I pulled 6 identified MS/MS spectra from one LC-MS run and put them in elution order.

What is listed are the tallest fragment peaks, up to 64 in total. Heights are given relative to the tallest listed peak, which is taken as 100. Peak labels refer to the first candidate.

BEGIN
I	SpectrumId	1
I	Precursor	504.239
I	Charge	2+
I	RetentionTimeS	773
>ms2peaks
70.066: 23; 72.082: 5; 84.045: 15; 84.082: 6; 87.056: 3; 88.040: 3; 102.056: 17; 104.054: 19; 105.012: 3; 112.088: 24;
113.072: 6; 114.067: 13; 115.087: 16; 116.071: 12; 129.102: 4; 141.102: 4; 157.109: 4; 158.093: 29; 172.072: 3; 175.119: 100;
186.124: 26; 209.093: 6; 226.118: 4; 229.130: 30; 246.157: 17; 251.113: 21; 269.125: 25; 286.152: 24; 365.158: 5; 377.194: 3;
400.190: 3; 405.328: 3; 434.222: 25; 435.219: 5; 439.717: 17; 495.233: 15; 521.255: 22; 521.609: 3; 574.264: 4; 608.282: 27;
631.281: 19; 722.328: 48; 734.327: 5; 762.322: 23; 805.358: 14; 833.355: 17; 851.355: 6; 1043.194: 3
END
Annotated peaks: 84.045: E-H2O immonium, 87.056: N immonium, 102.056: a1, 104.054: M immonium, 112.088: R-NH3 immonium, 157.109: y1-H2O, 158.093: y1-NH3, 175.119: y1, 229.130: y2-NH3, 246.157: y2, 269.125: b2-NH3, 286.152: b2, 377.194: y3, 400.190: b3, 434.222: y4, 439.717: y8++, 495.233: prec-H2O++, 521.255: y5, 574.264: b5, 608.282: y6, 631.281: b6, 722.328: y7, 734.327: a7, 762.322: b7, 833.355: b8
Top candidate: ERNSSGMAR
Confidence: high

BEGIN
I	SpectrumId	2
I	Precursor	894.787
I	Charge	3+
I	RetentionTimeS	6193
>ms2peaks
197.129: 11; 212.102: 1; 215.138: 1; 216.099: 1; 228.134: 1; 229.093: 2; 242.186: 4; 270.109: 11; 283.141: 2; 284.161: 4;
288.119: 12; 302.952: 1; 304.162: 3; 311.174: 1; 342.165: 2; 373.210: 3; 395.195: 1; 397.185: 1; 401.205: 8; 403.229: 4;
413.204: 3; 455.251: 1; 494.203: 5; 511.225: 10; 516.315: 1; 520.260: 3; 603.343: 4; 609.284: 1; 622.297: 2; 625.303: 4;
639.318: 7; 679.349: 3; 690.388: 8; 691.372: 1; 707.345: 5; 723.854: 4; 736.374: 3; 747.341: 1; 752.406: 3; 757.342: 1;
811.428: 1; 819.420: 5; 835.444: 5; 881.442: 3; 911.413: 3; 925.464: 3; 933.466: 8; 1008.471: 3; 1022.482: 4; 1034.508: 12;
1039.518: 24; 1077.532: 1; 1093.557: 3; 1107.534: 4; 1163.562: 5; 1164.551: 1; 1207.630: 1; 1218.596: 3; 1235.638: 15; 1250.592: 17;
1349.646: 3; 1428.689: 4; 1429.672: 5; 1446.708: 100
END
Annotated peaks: 197.129: internal PV, 212.102: internal NP, 216.099: internal TN, 229.093: internal NN, 242.186: internal IK, 270.109: b3-H2O, 283.141: internal PGQ, 284.161: internal PVS, 288.119: b3, 304.162: y2, 311.174: internal NPV, 373.210: a4, 397.185: internal PGQN, 401.205: b4, 403.229: y3, 413.204: internal PVSE, 511.225: internal PGQNN, 516.315: y4, 520.260: b10++, 603.343: y5, 690.388: y6, 723.854: y13++, 811.428: b8, 819.420: y7, 925.464: b9, 933.466: y8, 1022.482: b10-NH3, 1034.508: y9, 1039.518: b10, 1163.562: y10, 1218.596: b12-NH3, 1235.638: b12, 1250.592: y11, 1349.646: y12, 1428.689: y13-H2O, 1429.672: y13-NH3, 1446.708: y13
Top candidate: GTEIKPGQNNPVPVSETNESSIVER as its M+1 isotope
Confidence: fairly high

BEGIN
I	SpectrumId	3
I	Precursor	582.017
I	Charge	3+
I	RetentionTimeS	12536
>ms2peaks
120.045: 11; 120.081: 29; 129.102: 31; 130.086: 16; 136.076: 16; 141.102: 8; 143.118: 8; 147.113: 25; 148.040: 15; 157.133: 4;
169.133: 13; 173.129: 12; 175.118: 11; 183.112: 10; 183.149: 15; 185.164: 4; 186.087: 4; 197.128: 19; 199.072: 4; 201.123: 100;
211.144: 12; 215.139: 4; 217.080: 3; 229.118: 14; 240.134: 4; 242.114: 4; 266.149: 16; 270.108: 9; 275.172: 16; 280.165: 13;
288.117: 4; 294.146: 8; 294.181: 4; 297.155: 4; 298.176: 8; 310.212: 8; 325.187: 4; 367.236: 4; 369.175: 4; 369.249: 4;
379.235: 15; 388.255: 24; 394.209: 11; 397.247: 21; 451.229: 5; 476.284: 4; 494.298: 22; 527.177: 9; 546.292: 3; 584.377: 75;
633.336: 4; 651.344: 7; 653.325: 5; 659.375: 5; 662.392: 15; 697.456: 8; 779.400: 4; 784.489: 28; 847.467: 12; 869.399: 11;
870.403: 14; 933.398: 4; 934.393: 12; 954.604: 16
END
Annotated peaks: 129.102: y1-H2O, 130.086: y1-NH3, 147.113: y1, 169.133: internal VP-CO, 183.149: a2, 186.087: internal QG, 197.128: internal VP, 201.123: y2-NH3, 211.144: b2, 266.149: internal PPA, 275.172: y3, 280.165: b3-H2O, 294.181: internal VPP, 297.155: internal PAQ, 298.176: b3, 310.212: internal IPV, 367.236: internal PVIG, 369.249: a4, 379.235: b4-H2O, 388.255: y4, 394.209: internal PPAQ, 397.247: b4, 451.229: internal PPAQG, 476.284: b5-H2O, 494.298: b5, 584.377: y6, 662.392: b7, 697.456: y7, 784.489: y8, 847.467: b9, 954.604: y10
Top candidate: PLSVPPAQGLSIPVIGAK
Confidence: high

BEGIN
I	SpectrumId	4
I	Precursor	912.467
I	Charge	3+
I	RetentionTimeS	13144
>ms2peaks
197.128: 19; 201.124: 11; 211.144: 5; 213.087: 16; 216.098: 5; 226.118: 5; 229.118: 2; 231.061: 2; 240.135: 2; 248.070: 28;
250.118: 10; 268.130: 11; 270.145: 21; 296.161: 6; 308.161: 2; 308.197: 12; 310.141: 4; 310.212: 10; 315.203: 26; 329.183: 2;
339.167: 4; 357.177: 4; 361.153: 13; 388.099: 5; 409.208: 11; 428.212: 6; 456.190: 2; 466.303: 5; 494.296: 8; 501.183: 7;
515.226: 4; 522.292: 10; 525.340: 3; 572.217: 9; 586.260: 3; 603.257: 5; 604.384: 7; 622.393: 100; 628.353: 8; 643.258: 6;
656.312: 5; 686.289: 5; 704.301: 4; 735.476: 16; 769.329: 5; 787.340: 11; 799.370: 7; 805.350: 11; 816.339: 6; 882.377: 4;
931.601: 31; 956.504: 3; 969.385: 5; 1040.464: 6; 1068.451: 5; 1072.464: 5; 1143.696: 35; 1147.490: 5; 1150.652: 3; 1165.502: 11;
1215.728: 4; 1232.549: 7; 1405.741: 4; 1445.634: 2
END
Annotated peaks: 197.128: internal PV, 201.124: y2-NH3, 211.144: internal LP, 213.087: internal PD, 240.135: internal AAP, 248.070: b2, 296.161: internal PPT, 308.197: internal LPP, 310.141: internal PDP, 310.212: internal PVL, 315.203: y3, 357.177: internal PSTA, 361.153: b3, 409.208: internal PDPV, 428.212: internal PSTAA, 456.190: internal PPTC(cam), 466.303: y9++, 522.292: internal PDPVL, 525.340: y5, 603.257: internal PPTC(cam)F, 622.393: y6, 656.312: b6, 735.476: y7, 816.339: b7, 931.601: y9, 1147.490: b10-H2O, 1165.502: b10
Top candidate: SC(cam)LPPTC(cam)FTTPSTAAPDPVLPPLPAK
Confidence: fairly high

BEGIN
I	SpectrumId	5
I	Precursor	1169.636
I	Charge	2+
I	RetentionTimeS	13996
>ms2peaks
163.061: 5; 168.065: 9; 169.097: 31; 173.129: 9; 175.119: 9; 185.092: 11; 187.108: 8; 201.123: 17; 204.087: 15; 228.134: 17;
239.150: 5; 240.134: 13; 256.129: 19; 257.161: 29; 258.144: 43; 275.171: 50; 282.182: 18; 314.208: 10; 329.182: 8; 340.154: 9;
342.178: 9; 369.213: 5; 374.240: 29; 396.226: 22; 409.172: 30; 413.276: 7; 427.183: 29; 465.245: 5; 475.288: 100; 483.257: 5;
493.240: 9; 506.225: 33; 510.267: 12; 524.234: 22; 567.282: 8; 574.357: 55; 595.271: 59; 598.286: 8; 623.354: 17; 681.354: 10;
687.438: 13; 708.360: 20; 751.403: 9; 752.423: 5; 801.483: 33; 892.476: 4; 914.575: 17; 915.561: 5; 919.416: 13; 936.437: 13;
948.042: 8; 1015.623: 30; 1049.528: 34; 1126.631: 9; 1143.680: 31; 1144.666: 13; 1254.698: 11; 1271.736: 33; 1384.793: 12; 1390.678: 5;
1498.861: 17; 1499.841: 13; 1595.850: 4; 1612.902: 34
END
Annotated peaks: 169.097: internal PA, 173.129: internal VT-CO, 185.092: internal SP, 187.108: internal VS, 201.123: internal VT, 228.134: internal LN, 256.129: internal SPA, 257.161: y2-H2O, 258.144: y2-NH3, 275.171: y2, 282.182: internal PAL, 314.208: internal IVT, 329.182: internal TLN, 340.154: b3-H2O, 342.178: internal LNN, 369.213: internal SPAL, 374.240: y3, 396.226: internal PALN, 413.276: internal IVTV, 427.183: b4-H2O, 475.288: y4, 510.267: internal PALNN, 524.234: b5-H2O, 574.357: y5, 595.271: b6-H2O, 623.354: internal PALNNL, 687.438: y6, 708.360: b7-H2O, 801.483: y7, 914.575: y8, 936.437: b9-H2O, 1015.623: y9, 1049.528: b10-H2O, 1143.680: y10, 1254.698: y11-NH3, 1271.736: y11, 1498.861: y13, 1612.902: y14
Top candidate: Q(deam)EVSPALNNLQQTLNIVTVQK
Confidence: fairly high

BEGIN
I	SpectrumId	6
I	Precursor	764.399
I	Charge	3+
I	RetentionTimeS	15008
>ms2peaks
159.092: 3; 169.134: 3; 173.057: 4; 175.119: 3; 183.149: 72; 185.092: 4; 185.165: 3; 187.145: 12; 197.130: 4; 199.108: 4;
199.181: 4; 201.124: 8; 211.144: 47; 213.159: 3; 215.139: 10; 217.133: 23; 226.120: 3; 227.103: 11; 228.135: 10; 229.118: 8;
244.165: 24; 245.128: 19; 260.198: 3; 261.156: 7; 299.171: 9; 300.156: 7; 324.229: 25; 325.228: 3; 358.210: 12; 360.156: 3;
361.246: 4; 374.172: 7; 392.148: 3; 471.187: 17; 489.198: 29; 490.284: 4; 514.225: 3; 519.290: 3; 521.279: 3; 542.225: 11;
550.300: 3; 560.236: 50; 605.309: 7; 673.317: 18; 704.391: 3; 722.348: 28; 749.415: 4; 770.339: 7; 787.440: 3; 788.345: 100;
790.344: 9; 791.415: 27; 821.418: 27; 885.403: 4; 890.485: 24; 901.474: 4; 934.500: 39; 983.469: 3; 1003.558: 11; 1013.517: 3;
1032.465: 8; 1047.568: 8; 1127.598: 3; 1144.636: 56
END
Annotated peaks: 244.165: y2, 300.156: internal DAL, 324.229: internal IPI, 358.210: y3, 360.156: internal DPF, 521.279: y4, 722.348: y6, 821.418: y7, 934.500: y8, 1127.598: y10-NH3, 1144.636: y10
Top candidate: (ac)-EGFDALDPFIPILVSNYNPK
Confidence: fairly high

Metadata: Sample: Homo sapiens. Enzyme used for proteolysis: trypsin. MS2 fragmentation method: HCD.